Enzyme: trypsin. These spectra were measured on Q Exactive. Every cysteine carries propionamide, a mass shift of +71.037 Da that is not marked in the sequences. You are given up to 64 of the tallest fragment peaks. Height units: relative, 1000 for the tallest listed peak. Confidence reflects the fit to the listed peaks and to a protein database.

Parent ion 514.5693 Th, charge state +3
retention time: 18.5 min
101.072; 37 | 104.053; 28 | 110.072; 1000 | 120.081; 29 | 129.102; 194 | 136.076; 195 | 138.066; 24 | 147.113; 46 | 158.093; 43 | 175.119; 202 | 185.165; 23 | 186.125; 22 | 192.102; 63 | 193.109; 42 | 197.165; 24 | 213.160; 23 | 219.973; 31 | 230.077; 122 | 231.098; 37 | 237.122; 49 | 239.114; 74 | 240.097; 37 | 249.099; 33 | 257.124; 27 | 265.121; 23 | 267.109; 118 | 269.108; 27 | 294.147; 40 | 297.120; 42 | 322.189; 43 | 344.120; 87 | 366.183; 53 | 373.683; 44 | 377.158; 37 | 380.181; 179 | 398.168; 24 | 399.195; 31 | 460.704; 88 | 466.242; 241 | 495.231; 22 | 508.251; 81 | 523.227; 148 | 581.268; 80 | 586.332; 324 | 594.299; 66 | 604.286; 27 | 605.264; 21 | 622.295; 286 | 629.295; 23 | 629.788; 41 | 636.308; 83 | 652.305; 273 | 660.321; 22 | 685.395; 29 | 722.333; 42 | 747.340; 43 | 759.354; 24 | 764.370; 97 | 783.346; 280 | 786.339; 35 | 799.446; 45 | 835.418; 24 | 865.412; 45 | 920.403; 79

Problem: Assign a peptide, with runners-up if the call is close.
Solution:
1. HEQGAVHMADGYAR (confidence 99%)

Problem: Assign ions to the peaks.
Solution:
101.072 immonium Q
104.053 immonium M
110.072 immonium H
136.076 immonium Y
158.093 y(1)-NH3
175.119 y(1)
239.114 a(2)
249.099 b(2)-H2O
257.124 internal QGA
267.109 b(2)
269.108 internal HM
377.158 b(3)-H2O
380.181 b(7)++
460.704 y(8)++
466.242 y(4)
495.231 a(5)
523.227 b(5)
581.268 y(5)
594.299 a(6)
604.286 b(6)-H2O
605.264 b(6)-NH3
622.295 b(6)
629.295 y(12)-H2O++
629.788 y(12)-NH3++
652.305 y(6)
759.354 b(7)
783.346 y(7)
920.403 y(8)

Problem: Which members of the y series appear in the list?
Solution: y1, y4, y5, y6, y7 and y8.

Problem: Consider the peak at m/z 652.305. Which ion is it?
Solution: m/z 652.305 is y(6): the last 6 residues (ADGYAR), charge 1+.

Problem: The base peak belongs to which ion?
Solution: That peak, m/z 110.072, is immonium H: the immonium ion of histidine.